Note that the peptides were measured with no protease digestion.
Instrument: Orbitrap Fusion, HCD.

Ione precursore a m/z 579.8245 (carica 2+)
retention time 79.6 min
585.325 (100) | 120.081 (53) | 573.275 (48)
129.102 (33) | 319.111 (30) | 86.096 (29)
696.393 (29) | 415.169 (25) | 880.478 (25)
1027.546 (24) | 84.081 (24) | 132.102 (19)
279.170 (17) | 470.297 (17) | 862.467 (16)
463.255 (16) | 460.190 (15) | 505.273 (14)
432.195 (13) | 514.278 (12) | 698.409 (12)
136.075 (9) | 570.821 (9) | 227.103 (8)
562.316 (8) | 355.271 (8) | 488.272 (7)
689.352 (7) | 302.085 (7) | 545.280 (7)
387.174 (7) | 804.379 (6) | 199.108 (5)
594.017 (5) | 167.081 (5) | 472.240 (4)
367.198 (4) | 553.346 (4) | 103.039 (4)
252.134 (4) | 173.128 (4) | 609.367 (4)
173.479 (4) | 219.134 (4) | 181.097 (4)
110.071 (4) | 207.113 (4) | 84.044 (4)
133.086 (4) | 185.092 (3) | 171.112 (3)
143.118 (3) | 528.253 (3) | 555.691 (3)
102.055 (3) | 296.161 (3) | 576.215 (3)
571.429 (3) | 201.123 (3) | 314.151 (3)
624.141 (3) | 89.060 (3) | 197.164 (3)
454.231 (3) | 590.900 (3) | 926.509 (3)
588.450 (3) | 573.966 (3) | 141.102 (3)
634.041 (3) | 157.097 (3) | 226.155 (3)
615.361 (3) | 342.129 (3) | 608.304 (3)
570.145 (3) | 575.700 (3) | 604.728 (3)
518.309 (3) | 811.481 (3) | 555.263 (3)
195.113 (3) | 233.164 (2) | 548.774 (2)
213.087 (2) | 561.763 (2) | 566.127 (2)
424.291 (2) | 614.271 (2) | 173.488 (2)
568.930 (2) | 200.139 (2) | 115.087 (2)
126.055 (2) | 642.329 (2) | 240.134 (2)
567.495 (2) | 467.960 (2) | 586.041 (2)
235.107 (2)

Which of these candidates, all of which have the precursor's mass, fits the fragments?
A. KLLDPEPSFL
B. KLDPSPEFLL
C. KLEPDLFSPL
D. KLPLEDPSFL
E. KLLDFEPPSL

Select A (KLLDPEPSFL). The number of matched b and y ions is 11 for A, 3 for B, 5 for C, 7 for D and 8 for E.

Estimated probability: 99%
Annotated peaks: imm F 120.081, imm L/I 86.096, b6 696.393, b8 880.478, b9 1027.546, imm K-NH3 84.081, y1 132.102, y2 279.170, b4 470.297, b8-H2O 862.467, y4 463.255, b9-H2O^2+ 505.273, b9^2+ 514.278, precursor-H2O^2+ 570.821, b3 355.271, y6 689.352, y7 804.379, imm E-H2O 84.044, imm E 102.055, int. DPE 342.129